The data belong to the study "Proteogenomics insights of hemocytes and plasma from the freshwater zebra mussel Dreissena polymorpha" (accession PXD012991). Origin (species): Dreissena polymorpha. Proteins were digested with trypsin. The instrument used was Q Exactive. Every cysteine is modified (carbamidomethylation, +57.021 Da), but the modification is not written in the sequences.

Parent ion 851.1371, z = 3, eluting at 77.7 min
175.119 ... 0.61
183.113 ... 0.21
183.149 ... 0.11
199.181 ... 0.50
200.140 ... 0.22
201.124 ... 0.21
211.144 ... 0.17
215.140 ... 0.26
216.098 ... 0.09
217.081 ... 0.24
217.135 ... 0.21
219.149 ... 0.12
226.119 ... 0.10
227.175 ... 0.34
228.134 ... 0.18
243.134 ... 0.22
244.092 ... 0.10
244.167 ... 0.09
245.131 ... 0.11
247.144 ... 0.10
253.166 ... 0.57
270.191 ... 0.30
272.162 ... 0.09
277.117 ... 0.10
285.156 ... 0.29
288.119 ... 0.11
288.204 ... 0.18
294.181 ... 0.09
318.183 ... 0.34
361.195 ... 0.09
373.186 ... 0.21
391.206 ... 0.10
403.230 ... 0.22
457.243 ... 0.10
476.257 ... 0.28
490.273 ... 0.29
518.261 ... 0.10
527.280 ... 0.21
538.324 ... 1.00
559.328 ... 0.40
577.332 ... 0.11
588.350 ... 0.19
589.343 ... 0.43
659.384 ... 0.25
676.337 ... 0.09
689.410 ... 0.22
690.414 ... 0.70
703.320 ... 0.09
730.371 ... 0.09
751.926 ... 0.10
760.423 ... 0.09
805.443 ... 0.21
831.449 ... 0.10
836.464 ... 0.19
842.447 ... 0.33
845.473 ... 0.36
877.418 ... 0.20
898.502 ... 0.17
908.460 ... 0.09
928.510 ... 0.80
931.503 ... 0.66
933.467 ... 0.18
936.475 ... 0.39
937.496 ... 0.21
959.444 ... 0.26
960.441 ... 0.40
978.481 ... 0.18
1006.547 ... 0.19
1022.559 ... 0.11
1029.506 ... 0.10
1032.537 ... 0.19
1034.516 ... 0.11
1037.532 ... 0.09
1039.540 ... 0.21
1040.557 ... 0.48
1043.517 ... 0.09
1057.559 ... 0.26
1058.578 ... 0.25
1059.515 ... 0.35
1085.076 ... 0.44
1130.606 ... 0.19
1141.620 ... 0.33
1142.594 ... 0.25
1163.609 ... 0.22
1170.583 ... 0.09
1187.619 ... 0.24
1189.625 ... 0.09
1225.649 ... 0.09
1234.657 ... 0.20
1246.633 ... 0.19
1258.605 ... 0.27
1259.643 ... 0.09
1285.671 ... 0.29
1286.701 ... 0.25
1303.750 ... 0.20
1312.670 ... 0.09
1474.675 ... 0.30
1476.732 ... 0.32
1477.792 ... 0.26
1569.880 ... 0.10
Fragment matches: 175.119: y(1) +R; 577.332: y(5); 690.414: y(6) +L; 805.443: y(7) +D; 403.230: y(7)^2; 936.475: y(8) +M; 1163.609: y(10) +NI; 1234.657: y(11) +A; 1085.076: y(19)^2; 1141.620: y(20)^2 +I; 270.191: b(2) +LR; 538.324: b(9)^2; 659.384: b(11)^2 +IE; 751.926: b(13)^2 +AN; 931.503: b(16)^2 +IMD; 559.328: y(5)-H2O; 1032.537: y(9)-NH3; 730.371: y(13)-NH3^2; 253.166: b(2)-NH3; 1022.559: b(18)-H2O^2; 845.473: precursor-NH3^3
Best hit: LRIPPLRNDIEANIMDLSTITR
Match confidence: 0.99
Not ruled out: nothing close
Monoisotopic mass: 2550.3952 Da
Error: -2.2 ppm
Intensity explained: 32%
Cleavages seen: 11 of 21
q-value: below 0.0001
Residues whose order the peaks leave open: L1-R2, P4-D9, I10-E11, S18-T21